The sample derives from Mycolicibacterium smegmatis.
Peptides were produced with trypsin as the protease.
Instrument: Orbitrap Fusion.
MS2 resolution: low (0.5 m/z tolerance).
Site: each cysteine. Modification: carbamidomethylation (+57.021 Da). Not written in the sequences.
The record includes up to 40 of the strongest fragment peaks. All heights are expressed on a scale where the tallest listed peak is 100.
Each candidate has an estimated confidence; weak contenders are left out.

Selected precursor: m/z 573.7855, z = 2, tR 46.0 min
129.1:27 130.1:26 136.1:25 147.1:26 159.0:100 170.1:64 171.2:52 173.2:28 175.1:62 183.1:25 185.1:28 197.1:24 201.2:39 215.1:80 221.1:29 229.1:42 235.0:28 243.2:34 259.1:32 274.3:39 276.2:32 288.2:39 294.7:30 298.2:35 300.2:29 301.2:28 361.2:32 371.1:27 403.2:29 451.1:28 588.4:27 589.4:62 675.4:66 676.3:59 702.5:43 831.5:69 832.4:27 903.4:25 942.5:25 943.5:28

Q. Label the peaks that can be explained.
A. 175.1 y1, 288.2 y2, 589.4 y5, 702.5 y6, 831.5 y7, 201.2 b2, 183.1 b2-H2O, 298.2 b3-H2O, 173.2 a2, 832.4 y7 isotope

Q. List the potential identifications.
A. EADELTAELR (99%)

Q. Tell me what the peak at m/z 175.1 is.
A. At m/z 175.1: y1, corresponding to the last residue (R), charge 1+.